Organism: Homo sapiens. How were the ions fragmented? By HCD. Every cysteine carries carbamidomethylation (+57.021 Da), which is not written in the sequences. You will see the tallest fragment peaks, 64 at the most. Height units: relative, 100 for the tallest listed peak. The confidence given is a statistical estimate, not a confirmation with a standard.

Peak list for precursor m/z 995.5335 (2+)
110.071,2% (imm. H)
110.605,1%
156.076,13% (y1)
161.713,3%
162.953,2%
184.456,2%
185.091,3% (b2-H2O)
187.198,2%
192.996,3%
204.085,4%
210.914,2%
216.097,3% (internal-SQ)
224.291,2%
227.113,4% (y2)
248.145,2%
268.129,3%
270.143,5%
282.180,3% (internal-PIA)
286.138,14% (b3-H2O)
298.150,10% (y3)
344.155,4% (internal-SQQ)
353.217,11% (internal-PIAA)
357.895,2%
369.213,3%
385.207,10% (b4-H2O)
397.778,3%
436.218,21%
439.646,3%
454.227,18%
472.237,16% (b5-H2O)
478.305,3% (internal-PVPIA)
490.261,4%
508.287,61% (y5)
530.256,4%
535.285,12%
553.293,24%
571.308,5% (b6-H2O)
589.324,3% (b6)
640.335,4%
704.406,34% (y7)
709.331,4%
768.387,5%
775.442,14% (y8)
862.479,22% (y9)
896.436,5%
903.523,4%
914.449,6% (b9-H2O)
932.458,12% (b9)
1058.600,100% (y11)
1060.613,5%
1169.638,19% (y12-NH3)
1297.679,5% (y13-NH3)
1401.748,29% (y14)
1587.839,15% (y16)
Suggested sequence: TTTVSVSQQPVSAPVPIAAH
Confidence: 0.99
Could also be: none in contention
Mods: none | Chemical formula: C87H144N24O29 | Calculated mass: 1989.0531 Da | Error: -0.3 ppm | Explained intensity: 74% | Backbone bonds with an ion: 10 of 19 | Protein match: Pogo transposable element with ZNF domain (POGZ, Q7Z3K3) | Measured neutral mass: 1989.052 Da